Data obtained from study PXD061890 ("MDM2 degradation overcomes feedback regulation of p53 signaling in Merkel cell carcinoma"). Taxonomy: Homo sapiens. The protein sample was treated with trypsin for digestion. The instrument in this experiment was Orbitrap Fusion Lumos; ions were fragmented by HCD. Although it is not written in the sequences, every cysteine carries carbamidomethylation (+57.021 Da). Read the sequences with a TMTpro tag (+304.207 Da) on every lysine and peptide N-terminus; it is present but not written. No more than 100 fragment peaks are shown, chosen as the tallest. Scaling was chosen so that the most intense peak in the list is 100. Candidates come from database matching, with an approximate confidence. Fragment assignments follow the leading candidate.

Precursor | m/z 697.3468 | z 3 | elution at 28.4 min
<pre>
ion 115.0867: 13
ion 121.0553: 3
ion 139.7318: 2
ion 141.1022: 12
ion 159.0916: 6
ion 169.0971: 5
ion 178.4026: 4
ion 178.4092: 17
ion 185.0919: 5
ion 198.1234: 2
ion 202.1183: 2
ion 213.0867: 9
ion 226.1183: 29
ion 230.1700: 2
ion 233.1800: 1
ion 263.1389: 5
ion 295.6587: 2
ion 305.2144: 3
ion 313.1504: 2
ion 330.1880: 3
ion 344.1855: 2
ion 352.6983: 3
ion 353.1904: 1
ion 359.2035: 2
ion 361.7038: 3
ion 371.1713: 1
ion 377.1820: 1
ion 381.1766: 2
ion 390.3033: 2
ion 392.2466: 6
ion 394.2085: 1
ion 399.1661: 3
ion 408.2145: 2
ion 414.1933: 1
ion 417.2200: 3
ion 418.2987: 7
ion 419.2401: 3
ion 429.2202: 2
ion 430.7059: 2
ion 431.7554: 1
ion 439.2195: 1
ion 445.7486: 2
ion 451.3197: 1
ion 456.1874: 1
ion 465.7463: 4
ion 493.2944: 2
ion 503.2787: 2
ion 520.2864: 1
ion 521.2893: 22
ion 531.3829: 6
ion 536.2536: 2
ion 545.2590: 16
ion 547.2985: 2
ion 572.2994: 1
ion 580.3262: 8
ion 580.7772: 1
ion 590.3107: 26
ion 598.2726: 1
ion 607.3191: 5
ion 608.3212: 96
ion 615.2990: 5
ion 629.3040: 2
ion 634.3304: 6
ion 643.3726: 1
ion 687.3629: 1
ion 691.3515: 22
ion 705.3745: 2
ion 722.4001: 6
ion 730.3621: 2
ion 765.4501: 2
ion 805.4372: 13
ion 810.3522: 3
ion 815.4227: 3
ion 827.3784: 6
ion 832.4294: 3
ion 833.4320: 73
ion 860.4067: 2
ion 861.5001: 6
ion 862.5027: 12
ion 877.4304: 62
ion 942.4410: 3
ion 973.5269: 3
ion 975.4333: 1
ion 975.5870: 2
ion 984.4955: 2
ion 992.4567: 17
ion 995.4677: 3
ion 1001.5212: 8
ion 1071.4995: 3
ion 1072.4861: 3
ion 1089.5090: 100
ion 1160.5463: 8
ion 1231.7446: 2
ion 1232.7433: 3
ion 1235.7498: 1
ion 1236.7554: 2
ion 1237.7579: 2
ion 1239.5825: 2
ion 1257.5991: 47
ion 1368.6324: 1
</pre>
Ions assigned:
ion	m/z
internal PA-CO	141.1022
imm W	159.0916
internal PA	169.0971
internal SP	185.0919
internal PQ-CO	198.1234
internal PD	213.0867
internal PQ	226.1183
y2	263.1389
cleaved tag	305.2144
internal SPQ	313.1504
internal PAPD	381.1766
b1	392.2466
internal PQPA	394.2085
internal PDW	399.1661
y3	419.2401
internal GSQR	429.2202
y7-NH3²⁺	430.7059
y7²⁺	439.2195
internal PDWG	456.1874
a2	493.2944
b2-H2O	503.2787
b2	521.2893
y9-H2O²⁺	536.2536
y9²⁺	545.2590
y4	547.2985
a3	580.3262
y10²⁺	580.7772
b3-H2O	590.3107
b3	608.3212
y11²⁺	629.3040
y5	634.3304
b4-H2O	687.3629
y6	691.3515
b4	705.3745
a5	805.4372
b5-H2O	815.4227
b5	833.4320
y7-NH3	860.4067
y7	877.4304
a7	973.5269
y8-NH3	975.4333
b7-NH3	984.4955
y8	992.4567
b7	1001.5212
y9-H2O	1071.4995
y9-NH3	1072.4861
y9	1089.5090
y10	1160.5463
y11-H2O	1239.5825
y11	1257.5991
y12-NH3	1368.6324
Best hit: SESPQPAPDWGSQRPF
Confidence in the match: 0.99
Next best: n/a
Modifications: only the fixed ones | Chemical formula: C87[13C]7H137N23[15N]2O29 | Theoretical neutral mass: 2089.0190 Da | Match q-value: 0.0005 | Protein: HCLS1-associated protein X-1 (HAX1, O00165) | Location: 151-166 | Species: Homo sapiens | Measured neutral mass: 2089.019 Da | Order not fixed by the main ion series: P15-F16